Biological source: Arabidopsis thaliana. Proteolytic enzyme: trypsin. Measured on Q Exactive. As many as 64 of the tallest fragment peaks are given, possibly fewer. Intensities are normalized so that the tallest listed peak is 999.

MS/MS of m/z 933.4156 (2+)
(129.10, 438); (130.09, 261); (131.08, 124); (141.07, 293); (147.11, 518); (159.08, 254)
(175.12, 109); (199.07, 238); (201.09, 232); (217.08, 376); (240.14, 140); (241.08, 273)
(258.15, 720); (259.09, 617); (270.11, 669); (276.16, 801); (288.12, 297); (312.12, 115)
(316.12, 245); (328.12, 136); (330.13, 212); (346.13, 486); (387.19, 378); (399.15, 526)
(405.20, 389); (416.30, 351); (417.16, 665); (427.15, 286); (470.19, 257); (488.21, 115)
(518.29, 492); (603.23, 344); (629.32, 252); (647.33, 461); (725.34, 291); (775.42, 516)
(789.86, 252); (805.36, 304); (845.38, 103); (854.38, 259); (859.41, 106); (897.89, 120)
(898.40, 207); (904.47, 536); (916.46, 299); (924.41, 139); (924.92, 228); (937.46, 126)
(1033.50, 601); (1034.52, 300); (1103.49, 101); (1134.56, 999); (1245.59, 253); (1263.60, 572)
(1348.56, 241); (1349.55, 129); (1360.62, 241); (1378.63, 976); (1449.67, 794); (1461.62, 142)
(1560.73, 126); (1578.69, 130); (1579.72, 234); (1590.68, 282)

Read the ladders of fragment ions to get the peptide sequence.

The 2+ precursor ion, m/z 933.4156, has neutral mass 1864.817 Da.

The y ladder begins at 19.018 (water plus a proton) and is read from the C-terminus:
y1 147.11: +128.09 = K
y2 276.16: +129.05 = E
y3 405.20: +129.04 = E
y4 518.29: +113.09 = L/I
y5 647.33: +129.04 = E
y6 775.42: +128.09 = K
y7 904.47: +129.05 = E
y8 1033.50: +129.03 = E
y9 1134.56: +101.06 = T
y10 1263.60: +129.04 = E
y11 1378.63: +115.03 = D
y12 1449.67: +71.04 = A
Taking the last y ion from MH+ leaves 416.15 = residues left unassigned

b series | from N-terminus | start H+ (1.007):
b2 159.08: +158.07 = a gap, perhaps A + S, or G + T
b3 288.12: +129.04 = E
b4 417.16: +129.04 = E
b5 488.21: +71.05 = A
b6 603.23: +115.02 = D
b(n) 1461.62: +858.39 = residues left unassigned
b(n) 1590.68: +129.06 = E
The whole peptide (MH+ - H2O) lies 257.13 above the last b ion, matching a gap, perhaps A + W, or E + K, or R + T

Combined: {158.07}EEADETEEKELEEK. These steps give only the mass of each gap. Mass does not tell L from I, so L stands for either.

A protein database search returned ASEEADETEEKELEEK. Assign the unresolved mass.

AS weighs 158.069, for the gap of 158.07.
Calculated mass 1864.806 Da; observed 1864.817 Da.

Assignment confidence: 0.99
Ion assignments: y9 (1134.56), y11 (1378.63), y2 (276.16), y12 (1449.67), y2-H2O (258.15), b3-H2O (270.11), b4 (417.16), EE internal (259.09), y8 (1033.50), y10 (1263.60), y7 (904.47), b4-H2O (399.15), y1 (147.11), y6 (775.42), y4 (518.29), SEE internal (346.13), y5 (647.33), y1-H2O (129.10), y3 (405.20), y3-H2O (387.19), SE internal (217.08), b6 (603.23), b3 (288.12), b2-H2O (141.07), y12²⁺ (725.34), b14 (1590.68), EE-H2O internal (241.08), y1-NH3 (130.09), y14²⁺ (854.38), b5-H2O (470.19), b2 (159.08), y10-H2O (1245.59), y5-H2O (629.32), y13²⁺ (789.86), EAD internal (316.12), b12 (1348.56), y11-H2O (1360.62), SE-H2O internal (199.07), EA internal (201.09), prec-NH3²⁺ (924.92), EEA internal (330.13), y15²⁺+i (898.40), b13 (1461.62), prec-H2O²⁺ (924.41), SEE-H2O internal (328.12), y13 (1578.69), a2 (131.08), y15²⁺ (897.89), EEA-H2O internal (312.12), b5 (488.21), y14-H2O²⁺ (845.38)